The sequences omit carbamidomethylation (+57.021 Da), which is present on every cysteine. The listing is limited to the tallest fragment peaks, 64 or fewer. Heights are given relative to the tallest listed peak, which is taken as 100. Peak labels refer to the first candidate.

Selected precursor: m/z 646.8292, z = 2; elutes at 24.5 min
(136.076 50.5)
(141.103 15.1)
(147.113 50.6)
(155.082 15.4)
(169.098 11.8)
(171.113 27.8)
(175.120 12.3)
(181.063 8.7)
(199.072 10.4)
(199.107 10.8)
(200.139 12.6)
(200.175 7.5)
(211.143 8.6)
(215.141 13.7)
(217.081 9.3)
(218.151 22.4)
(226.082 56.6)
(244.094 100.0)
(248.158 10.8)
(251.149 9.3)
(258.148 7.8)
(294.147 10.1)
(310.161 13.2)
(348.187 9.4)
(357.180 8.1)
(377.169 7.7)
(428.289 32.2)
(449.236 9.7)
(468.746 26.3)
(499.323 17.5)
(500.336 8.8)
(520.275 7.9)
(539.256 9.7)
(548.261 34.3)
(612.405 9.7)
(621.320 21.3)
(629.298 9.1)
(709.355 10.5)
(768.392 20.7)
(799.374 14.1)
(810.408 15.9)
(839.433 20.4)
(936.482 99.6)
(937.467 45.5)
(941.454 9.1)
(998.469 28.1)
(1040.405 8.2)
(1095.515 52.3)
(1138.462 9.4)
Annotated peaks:
244.094 b2
936.482 y10
226.082 b2-H2O
147.113 y1
468.746 y10^2
621.320 y7
768.392 y8
839.433 y9
141.103 internal PA-CO
169.098 internal PA
449.236 y5
348.187 y4
357.180 b3
520.275 y6
Sequences that fit:
#1 ENIPAFTATGGSK (confidence 99%)
Mods: none
Elemental formula: C56H89N15O20
Monoisotopic mass: 1291.6408 Da
Matched intensity: 44%
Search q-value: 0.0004
Precursor neutral mass: 1291.644 Da
Order taken from the database: E1-N2, G10-S12

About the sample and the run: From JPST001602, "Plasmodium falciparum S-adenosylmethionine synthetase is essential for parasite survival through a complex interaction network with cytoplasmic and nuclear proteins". Sample conditions: organism: Plasmodium falciparum; strain: NF54; extract: streptavidin pull-down of biotinylated proteins; method: nanoLC-MS/MS Orbitrap Exploris 480 DDA positive mode. For digestion, trypsin was used. Peptide fragmentation: HCD.